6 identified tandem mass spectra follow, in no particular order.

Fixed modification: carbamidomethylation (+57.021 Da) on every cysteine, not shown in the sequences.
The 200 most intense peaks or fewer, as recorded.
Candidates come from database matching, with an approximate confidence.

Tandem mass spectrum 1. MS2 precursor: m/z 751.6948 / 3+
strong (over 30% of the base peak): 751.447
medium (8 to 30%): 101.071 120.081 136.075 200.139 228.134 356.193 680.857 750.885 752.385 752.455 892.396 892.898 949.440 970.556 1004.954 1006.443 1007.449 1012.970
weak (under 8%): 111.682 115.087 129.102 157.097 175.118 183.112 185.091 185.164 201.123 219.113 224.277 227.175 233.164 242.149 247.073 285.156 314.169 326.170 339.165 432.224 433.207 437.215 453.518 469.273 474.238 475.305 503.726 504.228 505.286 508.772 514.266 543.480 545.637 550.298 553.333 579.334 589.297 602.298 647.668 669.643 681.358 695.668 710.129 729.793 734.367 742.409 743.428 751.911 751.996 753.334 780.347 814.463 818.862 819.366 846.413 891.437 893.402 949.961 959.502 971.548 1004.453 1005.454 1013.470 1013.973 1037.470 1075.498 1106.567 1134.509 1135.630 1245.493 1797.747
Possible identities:
1) NLQLFMENKQPEDDLFDR selected as M+1 | fairly confident
Modifications: none
Formula: C98H150N26O33S
Matched intensity: 36%
Precursor neutral mass: 2252.063 Da (M+1 peak)
Order taken from the database: N1-L2, E7-K9, P11-E12, F16-D17
Peak annotations:
* 101.071 = Imm-Q
* 120.081 = Imm-F
* 175.118 = y1+
* 200.139 = a2+
* 219.113 = y3++
* 228.134 = b2+
* 339.165 = b3-NH3+
* 356.193 = b3+
* 437.215 = y3+
* 469.273 = b4+
* 503.726 = y8++
* 504.228 = y8++ isotope
* 550.298 = y4+
* 753.334 = y12++
* 780.347 = y6+
* 818.862 = y13++
* 819.366 = y13++ isotope
* 892.396 = y14++
* 892.898 = y14++ isotope
* 893.402 = y14++ 2nd isotope
* 1004.453 = y16-NH3++
* 1004.954 = y16-NH3++ isotope
* 1005.454 = y16-NH3++ 2nd isotope
* 1006.443 = y8+
* 1007.449 = y8+ isotope
* 1012.970 = y16++
* 1013.470 = y16++ isotope
* 1013.973 = y16++ 2nd isotope
* 1134.509 = y9+

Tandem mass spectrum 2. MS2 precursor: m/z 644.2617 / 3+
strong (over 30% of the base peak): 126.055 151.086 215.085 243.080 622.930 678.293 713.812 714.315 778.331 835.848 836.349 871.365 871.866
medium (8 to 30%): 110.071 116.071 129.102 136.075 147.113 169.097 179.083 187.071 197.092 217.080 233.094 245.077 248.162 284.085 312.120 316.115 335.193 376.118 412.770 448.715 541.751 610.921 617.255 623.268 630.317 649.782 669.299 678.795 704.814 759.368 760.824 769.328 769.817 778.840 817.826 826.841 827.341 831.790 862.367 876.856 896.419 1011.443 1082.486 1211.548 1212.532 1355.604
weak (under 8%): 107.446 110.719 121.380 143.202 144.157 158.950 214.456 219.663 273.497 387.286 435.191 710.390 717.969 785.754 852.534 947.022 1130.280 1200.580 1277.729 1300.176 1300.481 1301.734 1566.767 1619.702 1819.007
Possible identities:
1) (ac)-M(ox)ADEAGSEADHEGTHSTK | confident
Modifications: acetylation on the N-terminus and oxidation on M1
Formula: C75H115N23O35S
Precursor error: -0.7 ppm
Matched intensity: 72%
Precursor neutral mass: 1929.763 Da
Order taken from the database: G13-H15
Peak annotations:
* 110.071 = Imm-H
* 116.071 = y2-NH3++
* 129.102 = y1-H2O+
* 147.113 = y1+
* 187.071 = int. AD
* 197.092 = b2-CH4SO+
* 217.080 = int. SE
* 233.094 = a2+
* 243.080 = b2-H2O+
* 245.077 = int. DE
* 248.162 = y2+
* 312.120 = b3-CH4SO+
* 316.115 = int. ADE
* 335.193 = y3+
* 376.118 = b3+
* 448.715 = y8++
* 541.751 = y10++
* 622.930 = precursor-CH4SO+++
* 623.268 = precursor-CH4SO+++ isotope
* 630.317 = y6+
* 649.782 = y12++
* 669.299 = y13-H2O++
* 678.293 = y13++
* 678.795 = y13++ isotope
* 704.814 = y14-H2O++
* 713.812 = y14++
* 714.315 = y14++ isotope
* 759.368 = y7+
* 769.328 = y15-H2O++
* 769.817 = y15-NH3++
* 778.331 = y15++
* 778.840 = y15++ isotope
* 826.841 = y16-H2O++
* 827.341 = y16-H2O++ isotope
* 835.848 = y16++
* 836.349 = y16++ isotope
* 862.367 = y17-H2O++
* 871.365 = y17++
* 871.866 = y17++ isotope
* 896.419 = y8+
* 1011.443 = y9+
* 1082.486 = y10+
* 1211.548 = y11+
* 1355.604 = y13+

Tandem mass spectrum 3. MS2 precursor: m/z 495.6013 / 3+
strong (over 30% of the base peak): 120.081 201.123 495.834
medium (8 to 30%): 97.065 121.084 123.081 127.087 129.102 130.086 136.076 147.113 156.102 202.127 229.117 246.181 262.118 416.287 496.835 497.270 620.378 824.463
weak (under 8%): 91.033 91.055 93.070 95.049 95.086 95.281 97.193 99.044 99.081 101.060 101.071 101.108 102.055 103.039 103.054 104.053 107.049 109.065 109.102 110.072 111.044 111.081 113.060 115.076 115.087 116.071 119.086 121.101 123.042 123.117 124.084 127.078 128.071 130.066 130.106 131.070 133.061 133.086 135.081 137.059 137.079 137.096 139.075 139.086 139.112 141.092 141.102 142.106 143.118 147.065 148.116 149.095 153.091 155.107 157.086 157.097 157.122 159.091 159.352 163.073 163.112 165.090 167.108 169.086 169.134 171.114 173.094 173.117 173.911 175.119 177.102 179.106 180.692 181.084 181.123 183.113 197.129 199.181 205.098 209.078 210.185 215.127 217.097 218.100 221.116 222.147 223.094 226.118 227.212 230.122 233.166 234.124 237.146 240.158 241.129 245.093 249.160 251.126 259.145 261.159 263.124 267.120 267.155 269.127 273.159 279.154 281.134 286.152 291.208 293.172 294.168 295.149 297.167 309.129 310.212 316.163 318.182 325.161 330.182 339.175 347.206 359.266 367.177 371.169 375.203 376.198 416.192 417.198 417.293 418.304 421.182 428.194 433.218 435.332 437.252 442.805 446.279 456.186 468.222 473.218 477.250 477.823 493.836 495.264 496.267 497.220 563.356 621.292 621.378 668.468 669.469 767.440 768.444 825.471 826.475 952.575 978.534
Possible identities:
1) (carb)-DIFNKGFGFGLVK | confident
Modifications: carbamylation on the N-terminus
Formula: C71H105N17O18
Precursor error: -0.2 ppm
Matched intensity: 34%
Precursor neutral mass: 1483.782 Da
Order taken from the database: D1-K5
Peak annotations:
* 101.108 = Imm-K
* 120.081 = Imm-F
* 121.084 = Imm-F isotope
* 129.102 = y1-H2O+
* 130.086 = y1-NH3+
* 130.106 = y1-H2O+ isotope
* 147.113 = y1+
* 148.116 = y1+ isotope
* 246.181 = y2+
* 262.118 = int. GFG
* 263.124 = int. GFG isotope
* 318.182 = int. FGL
* 359.266 = y3+
* 375.203 = int. IFN
* 416.287 = y4+
* 417.293 = y4+ isotope
* 433.218 = b7++
* 563.356 = y5+
* 620.378 = y6+
* 621.378 = y6+ isotope
* 767.440 = y7+
* 768.444 = y7+ isotope
* 824.463 = y8+
* 825.471 = y8+ isotope
* 826.475 = y8+ 2nd isotope

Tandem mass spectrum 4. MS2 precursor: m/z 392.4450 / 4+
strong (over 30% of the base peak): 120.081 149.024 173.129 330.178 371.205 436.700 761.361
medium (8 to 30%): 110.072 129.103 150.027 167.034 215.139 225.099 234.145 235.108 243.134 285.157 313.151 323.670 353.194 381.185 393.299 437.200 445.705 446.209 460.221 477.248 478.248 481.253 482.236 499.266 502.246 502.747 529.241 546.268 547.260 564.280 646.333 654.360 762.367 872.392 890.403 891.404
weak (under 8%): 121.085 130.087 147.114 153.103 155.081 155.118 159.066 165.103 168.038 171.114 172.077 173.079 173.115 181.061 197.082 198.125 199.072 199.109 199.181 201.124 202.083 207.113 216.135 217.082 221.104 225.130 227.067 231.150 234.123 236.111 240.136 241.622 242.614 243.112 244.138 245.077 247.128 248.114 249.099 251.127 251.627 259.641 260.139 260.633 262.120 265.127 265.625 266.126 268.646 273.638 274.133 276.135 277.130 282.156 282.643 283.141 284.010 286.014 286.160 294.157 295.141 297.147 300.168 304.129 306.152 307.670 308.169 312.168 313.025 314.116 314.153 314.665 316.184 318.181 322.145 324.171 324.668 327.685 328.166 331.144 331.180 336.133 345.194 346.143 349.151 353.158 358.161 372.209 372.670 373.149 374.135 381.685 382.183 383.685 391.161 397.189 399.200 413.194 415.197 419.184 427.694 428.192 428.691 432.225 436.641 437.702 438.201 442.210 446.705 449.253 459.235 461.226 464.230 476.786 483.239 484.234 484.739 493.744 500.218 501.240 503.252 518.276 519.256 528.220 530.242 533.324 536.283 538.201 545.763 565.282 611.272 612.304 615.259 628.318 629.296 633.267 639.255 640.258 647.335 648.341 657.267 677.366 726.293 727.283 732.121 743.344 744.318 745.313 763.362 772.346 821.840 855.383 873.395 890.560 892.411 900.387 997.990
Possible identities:
1) KSNFSLEDFQHSK | confident
Modifications: none
Formula: C69H103N19O23
Precursor error: +2.2 ppm
Matched intensity: 68%
Precursor neutral mass: 1565.751 Da
Order taken from the database: K1-S2
Peak annotations:
* 110.072 = Imm-H
* 120.081 = Imm-F
* 121.085 = Imm-F isotope
* 129.103 = y1-H2O+
* 130.087 = y1-NH3+
* 147.114 = y1+
* 173.129 = int. SL-CO
* 198.125 = b2-H2O+
* 199.109 = b2-NH3+
* 201.124 = int. SL
* 202.083 = int. SN
* 207.113 = int. FS-CO
* 215.139 = int. LE-CO
* 216.135 = b2+
* 217.082 = int. ED-CO
* 225.099 = int. HS
* 227.067 = int. ED-H2O
* 234.123 = int. NF-CO
* 234.145 = y2+
* 235.108 = int. FS
* 236.111 = int. FS isotope
* 241.622 = y4-NH3++
* 243.134 = int. LE
* 244.138 = int. LE isotope
* 245.077 = int. ED
* 262.120 = int. NF
* 266.126 = int. QH
* 273.638 = b5-H2O++
* 274.133 = b5-NH3++
* 276.135 = int. FQ
* 282.643 = b5++
* 312.168 = b3-H2O+
* 313.151 = b3-NH3+
* 314.153 = b3-NH3+ isotope
* 314.665 = y5-H2O++
* 323.670 = y5++
* 324.171 = y5++ isotope
* 330.178 = b3+
* 331.180 = b3+ isotope
* 349.151 = int. SNF
* 353.158 = int. QHS
* 353.194 = y3-H2O+
* 358.161 = int. LED
* 371.205 = y3+
* 372.209 = y3+ isotope
* 372.670 = y6-NH3++
* 381.185 = y6++
* 381.685 = y6++ isotope
* 382.183 = y6++ 2nd isotope
* 391.161 = int. DFQ
* 413.194 = int. FQH
* 436.700 = y7-H2O++
* 437.200 = y7-H2O++ isotope
* 437.702 = y7-H2O++ 2nd isotope
* 438.201 = y7-H2O++ 3rd isotope
* 445.705 = y7++
* 446.209 = y7++ isotope
* 449.253 = a4+
* 459.235 = b4-H2O+
* 460.221 = b4-NH3+
* 461.226 = b4-NH3+ isotope
* 477.248 = b4+
* 478.248 = b4+ isotope
* 481.253 = y4-H2O+
* 482.236 = y4-NH3+
* 483.239 = y4-NH3+ isotope
* 499.266 = y4+
* 502.246 = y8++
* 502.747 = y8++ isotope
* 503.252 = y8++ 2nd isotope
* 528.220 = int. DFQH
* 536.283 = a5+
* 545.763 = y9++
* 546.268 = b5-H2O+
* 564.280 = b5+
* 565.282 = b5+ isotope
* 628.318 = y5-H2O+
* 646.333 = y5+
* 647.335 = y5+ isotope
* 648.341 = y5+ 2nd isotope
* 677.366 = b6+
* 743.344 = y6-H2O+
* 761.361 = y6+
* 762.367 = y6+ isotope
* 872.392 = y7-H2O+
* 873.395 = y7-H2O+ isotope
* 890.403 = y7+
* 891.404 = y7+ isotope
* 892.411 = y7+ 2nd isotope

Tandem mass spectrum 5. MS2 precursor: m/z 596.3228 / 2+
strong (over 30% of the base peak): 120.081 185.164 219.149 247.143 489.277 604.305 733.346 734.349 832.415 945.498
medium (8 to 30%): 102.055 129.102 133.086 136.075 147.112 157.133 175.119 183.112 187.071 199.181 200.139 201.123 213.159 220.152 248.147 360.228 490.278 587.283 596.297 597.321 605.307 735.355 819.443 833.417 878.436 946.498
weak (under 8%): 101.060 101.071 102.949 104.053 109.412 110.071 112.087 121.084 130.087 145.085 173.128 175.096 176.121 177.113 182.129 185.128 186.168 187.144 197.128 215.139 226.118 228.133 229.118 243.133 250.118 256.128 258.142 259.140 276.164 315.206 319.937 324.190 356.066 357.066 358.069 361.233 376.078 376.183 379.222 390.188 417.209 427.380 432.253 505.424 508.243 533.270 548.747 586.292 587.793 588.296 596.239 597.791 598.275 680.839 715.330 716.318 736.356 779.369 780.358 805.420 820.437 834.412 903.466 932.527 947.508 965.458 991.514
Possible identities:
1) FVLVEN(deam)GGVTR | confident
Modifications: deamidation on N6
Formula: C53H86N14O17
Precursor error: +1.3 ppm
Matched intensity: 75%
Precursor neutral mass: 1190.631 Da
Order taken from the database: F1-V2, G8-V9
Peak annotations:
* 102.055 = Imm-E
* 112.087 = Imm-R-NH3
* 120.081 = Imm-F
* 121.084 = Imm-F isotope
* 173.128 = int. VT-CO
* 175.119 = y1+
* 176.121 = y1+ isotope
* 183.112 = int. VT-H2O
* 185.164 = int. VL-CO
* 186.168 = int. VL-CO isotope
* 201.123 = int. VT
* 213.159 = int. VL
* 219.149 = a2+
* 220.152 = a2+ isotope
* 229.118 = int. VE
* 247.143 = b2+
* 248.147 = b2+ isotope
* 258.142 = int. GVT
* 259.140 = y2-NH3+
* 276.164 = y2+
* 360.228 = b3+
* 361.233 = b3+ isotope
* 432.253 = y4+
* 489.277 = y5+
* 490.278 = y5+ isotope
* 586.292 = y6-H2O+
* 587.283 = y6-NH3+
* 604.305 = y6+
* 605.307 = y6+ isotope
* 715.330 = y7-H2O+
* 716.318 = y7-NH3+
* 733.346 = y7+
* 734.349 = y7+ isotope
* 735.355 = y7+ 2nd isotope
* 736.356 = y7+ 3rd isotope
* 832.415 = y8+
* 833.417 = y8+ isotope
* 945.498 = y9+
* 946.498 = y9+ isotope
* 947.508 = y9+ 2nd isotope

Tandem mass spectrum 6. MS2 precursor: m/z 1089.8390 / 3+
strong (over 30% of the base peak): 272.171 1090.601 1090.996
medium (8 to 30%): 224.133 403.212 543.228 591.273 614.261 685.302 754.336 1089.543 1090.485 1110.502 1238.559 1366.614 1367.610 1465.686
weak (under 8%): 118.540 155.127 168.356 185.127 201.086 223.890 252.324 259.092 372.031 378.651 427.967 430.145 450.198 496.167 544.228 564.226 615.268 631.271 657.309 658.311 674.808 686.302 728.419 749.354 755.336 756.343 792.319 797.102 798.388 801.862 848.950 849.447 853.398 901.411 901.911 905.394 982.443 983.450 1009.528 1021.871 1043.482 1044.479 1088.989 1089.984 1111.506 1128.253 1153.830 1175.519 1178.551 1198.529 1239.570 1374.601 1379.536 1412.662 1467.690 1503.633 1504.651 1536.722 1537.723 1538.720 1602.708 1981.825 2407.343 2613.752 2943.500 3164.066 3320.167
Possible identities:
1) VAEDLESEGLMAEEVQAVQQQEVYGMMPR selected as M+1 | fairly confident
Modifications: none
Formula: C137H220N36O50S3
Matched intensity: 40%
Precursor neutral mass: 3266.495 Da (M+1 peak)
Order taken from the database: V1-E6, S7-L10, M11-E13, G25-M26, P28-R29
Peak annotations:
* 201.086 = int. AE
* 259.092 = int. EE
* 272.171 = y2+
* 403.212 = y3+
* 591.273 = y5+
* 657.309 = b6+
* 658.311 = b6+ isotope
* 674.808 = y11-H2O++
* 754.336 = y6+
* 755.336 = y6+ isotope
* 756.343 = y6+ 2nd isotope
* 853.398 = y7+
* 982.443 = y8+
* 983.450 = y8+ isotope
* 1043.482 = b10+
* 1044.479 = b10+ isotope
* 1110.502 = y9+
* 1111.506 = y9+ isotope
* 1238.559 = y10+
* 1239.570 = y10+ isotope
* 1366.614 = y11+
* 1367.610 = y11+ isotope
* 1374.601 = b13+
* 1465.686 = y12+
* 1503.633 = b14+
* 1536.722 = y13+
* 1537.723 = y13+ isotope
* 1538.720 = y13+ 2nd isotope
* 1602.708 = b15+

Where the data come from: Species: Homo sapiens. enzyme=trypsin. Fragmentation was done with HCD.